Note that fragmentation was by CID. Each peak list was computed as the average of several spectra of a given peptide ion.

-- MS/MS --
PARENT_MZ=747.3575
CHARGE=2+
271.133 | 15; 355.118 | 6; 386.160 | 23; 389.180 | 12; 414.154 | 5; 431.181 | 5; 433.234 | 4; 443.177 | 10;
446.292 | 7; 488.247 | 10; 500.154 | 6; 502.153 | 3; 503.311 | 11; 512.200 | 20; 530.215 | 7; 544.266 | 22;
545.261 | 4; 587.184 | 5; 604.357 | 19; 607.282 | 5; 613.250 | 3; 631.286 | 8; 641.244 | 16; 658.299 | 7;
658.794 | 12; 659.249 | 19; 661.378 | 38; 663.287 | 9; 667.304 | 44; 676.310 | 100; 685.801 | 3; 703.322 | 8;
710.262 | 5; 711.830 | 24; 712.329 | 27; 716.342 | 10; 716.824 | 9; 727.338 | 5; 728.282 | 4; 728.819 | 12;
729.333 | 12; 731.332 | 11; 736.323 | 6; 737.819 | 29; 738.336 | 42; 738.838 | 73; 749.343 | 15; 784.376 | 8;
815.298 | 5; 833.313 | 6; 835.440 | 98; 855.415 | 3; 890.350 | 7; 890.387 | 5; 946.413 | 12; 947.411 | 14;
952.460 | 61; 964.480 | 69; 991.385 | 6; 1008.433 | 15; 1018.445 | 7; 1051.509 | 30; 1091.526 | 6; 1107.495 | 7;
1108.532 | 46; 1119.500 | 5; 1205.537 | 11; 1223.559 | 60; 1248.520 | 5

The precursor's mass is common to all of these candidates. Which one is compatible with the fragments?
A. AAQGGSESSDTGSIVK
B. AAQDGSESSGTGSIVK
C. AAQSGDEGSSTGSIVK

AAQDGSESSGTGSIVK (B). Matched fragment ions of the b and y series: 10 for A, 19 for B and 14 for C.

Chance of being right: 0.99
Fragment ions: 271.133 b3, 386.160 b4, 443.177 b5, 446.292 y4, 503.311 y5, 512.200 b6-H2O, 530.215 b6, 604.357 y6, 641.244 b7-H2O, 659.249 b7, 661.378 y7, 667.304 y14-H2O^2, 676.310 y14^2, 703.322 y15-NH3^2, 711.830 y15^2, 712.329 y15^2 isotope, 728.282 b8-H2O, 738.336 precursor-H2O^2, 738.838 precursor-NH3^2, 815.298 b9-H2O, 833.313 b9, 835.440 y9, 964.480 y10, 991.385 b11, 1051.509 y11, 1108.532 y12, 1205.537 y13-H2O, 1223.559 y13, 1248.520 b14